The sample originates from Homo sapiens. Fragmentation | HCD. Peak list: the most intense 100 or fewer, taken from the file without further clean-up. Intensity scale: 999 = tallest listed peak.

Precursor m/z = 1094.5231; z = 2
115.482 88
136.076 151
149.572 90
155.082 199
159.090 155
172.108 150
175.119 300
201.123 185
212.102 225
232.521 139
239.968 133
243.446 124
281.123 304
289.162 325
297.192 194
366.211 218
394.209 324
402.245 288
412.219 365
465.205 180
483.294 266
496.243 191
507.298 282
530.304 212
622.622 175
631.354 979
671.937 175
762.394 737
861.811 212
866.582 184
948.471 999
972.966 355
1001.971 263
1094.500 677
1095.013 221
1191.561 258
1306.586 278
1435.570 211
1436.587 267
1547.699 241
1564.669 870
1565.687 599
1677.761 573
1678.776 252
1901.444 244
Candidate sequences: {"VSGPGLLEEDNQ[+0.9840]WMTQINR": "tentative", "VSGPGLLEEDN[+0.9840]QWMTQINR": "tentative"}
Source protein: N-terminal EF-hand calcium-binding protein 1 (NECAB1, Q8N987) | Location: 202-220 | Measured neutral mass: 2187.032 Da
Fragment annotation for the leading candidate: y1 +R at 175.119 | y2 +N at 289.162 | y3 +I at 402.245 | y4 +Q at 530.304 | y5 +T at 631.354 | y6 +M at 762.394 | y7 +W at 948.471 | y9 +NQ[+0.9840] at 1191.561 | y10 +D at 1306.586 | y12 +EE at 1564.669 | y13 +L at 1677.761 | y16^2+ +PGL at 972.966 | internal-GP at 155.082 | internal-GPG at 212.102 | imm(W) at 159.090 | y13 isotope at 1678.776